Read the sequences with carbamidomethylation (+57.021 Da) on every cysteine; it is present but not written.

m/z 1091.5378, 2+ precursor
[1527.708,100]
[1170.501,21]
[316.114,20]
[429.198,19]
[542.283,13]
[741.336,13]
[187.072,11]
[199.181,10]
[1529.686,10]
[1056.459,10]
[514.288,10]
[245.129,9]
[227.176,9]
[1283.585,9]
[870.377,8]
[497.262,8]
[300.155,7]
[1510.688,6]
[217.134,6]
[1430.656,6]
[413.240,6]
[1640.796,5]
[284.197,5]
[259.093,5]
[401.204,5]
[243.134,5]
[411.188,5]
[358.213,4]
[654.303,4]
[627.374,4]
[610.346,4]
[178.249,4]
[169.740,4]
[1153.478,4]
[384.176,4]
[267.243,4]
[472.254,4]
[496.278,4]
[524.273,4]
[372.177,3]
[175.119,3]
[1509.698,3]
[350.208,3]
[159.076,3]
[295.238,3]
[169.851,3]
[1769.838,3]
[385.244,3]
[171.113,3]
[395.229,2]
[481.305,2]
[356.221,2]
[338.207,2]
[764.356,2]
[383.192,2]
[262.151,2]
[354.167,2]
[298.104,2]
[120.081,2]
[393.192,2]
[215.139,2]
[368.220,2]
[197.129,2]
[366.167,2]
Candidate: LLGEEIPFINWESGGFMSR - near certain
Modifications: none
Calculated monoisotopic mass: 2181.0565 Da
Explained intensity: 83%
Organism: Moorella thermoacetica
Observed mass: 2181.061 Da
Annotated peaks:
ion	m/z
y(1)	175.119
y(2)	262.151
y(3)	393.192
y(6)	654.303
y(7)	741.336
y(8)	870.377
y(9)	1056.459
y(10)	1170.501
y(11)	1283.585
y(12)	1430.656
y(13)	1527.708
y(13)^2+	764.356
y(14)	1640.796
y(15)	1769.838
b(2)	227.176
b(3)	284.197
b(4)	413.240
b(5)	542.283
y(10)-NH3	1153.478
y(13)-H2O	1509.698
y(13)-NH3	1510.688
b(4)-H2O	395.229
b(5)-H2O	524.273
a(2)	199.181
a(4)	385.244
a(5)	514.288
int(GE-CO)	159.076
int(LG)	171.113
int(GE)	187.072
int(EI-CO)	215.139
int(PF-CO)	217.134
int(EI)	243.134
int(PF)	245.129
int(EE)	259.093
int(GEE-H2O)	298.104
int(LGE)	300.155
int(GEE)	316.114
int(EEI-H2O)	354.167
int(IPF)	358.213
int(EEI)	372.177
int(LGEE)	429.198
int(PFIN)	472.254
F immonium	120.081

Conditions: The sample is from Moorella thermoacetica ATCC 39073. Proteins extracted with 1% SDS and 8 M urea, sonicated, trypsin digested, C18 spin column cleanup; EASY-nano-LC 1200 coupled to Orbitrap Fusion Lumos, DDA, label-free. Sample details: strain: ATCC 39073. enzyme=trypsin. Precursors were fragmented using HCD; instrument: Orbitrap Fusion Lumos.